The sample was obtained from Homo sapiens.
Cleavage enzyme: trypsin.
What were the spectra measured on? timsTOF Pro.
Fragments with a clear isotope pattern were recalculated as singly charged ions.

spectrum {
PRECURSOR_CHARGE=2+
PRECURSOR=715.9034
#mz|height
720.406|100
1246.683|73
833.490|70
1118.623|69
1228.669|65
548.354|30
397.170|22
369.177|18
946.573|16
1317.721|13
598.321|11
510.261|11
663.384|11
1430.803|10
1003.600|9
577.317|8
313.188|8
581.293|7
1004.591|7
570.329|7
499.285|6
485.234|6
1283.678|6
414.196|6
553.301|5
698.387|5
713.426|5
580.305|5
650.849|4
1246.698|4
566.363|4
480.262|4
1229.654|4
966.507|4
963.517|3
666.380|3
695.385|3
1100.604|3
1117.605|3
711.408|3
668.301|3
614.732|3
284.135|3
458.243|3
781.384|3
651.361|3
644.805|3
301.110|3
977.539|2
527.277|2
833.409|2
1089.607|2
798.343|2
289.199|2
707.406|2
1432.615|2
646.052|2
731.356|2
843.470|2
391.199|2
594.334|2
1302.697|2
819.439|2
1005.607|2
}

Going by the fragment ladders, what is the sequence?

In neutral form, the 2+ precursor at m/z 715.9034 has a mass of 1429.792 Da.

Take water plus a proton (19.018) as the start and read the y series from the C-terminus:
y? 548.354: +529.336 = a gap that this step does not resolve
y? 663.384: +115.030 = D
y? 720.406: +57.022 = G
y? 833.490: +113.084 = L/I
y? 946.573: +113.083 = L/I
y? 1003.600: +57.027 = G
y? 1118.623: +115.023 = perhaps D
y? 1246.683: +128.060 = Q
y? 1317.721: +71.038 = A
MH+ exceeds the last y ion by 113.08, corresponding to L/I

b ions read from the N-terminal end; the starting point is a proton (1.007):
b? 313.188: +312.181 = a gap that this step does not resolve
b? 485.234: +172.046 = maybe D + G; order not shown
b? 598.321: +113.087 = L/I
b? 711.408: +113.087 = L/I

Together the steps give LAQ<115.023>GLLGD<529.336>, with each open stretch written as its mass. I and L are not distinguished.

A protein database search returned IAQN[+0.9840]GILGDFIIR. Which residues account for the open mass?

115.023 Da is N[+0.9840], whose residues add up to 115.027.
529.336 Da is FIIR, whose residues add up to 529.338.
The whole peptide comes to 1429.793 Da, against 1429.792 measured.

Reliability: 0.99
Matched peaks: 313.188 b3, 485.234 b5, 548.354 y4, 570.329 a6, 580.305 b6-H2O, 581.293 b6-NH3, 598.321 b6, 650.849 y12-NH3++, 663.384 y5, 711.408 b7, 720.406 y6, 833.490 y7, 946.573 y8, 1003.600 y9, 1100.604 y10-H2O, 1118.623 y10, 1228.669 y11-H2O, 1229.654 y11-NH3, 1246.683 y11, 1317.721 y12, 1430.803 prec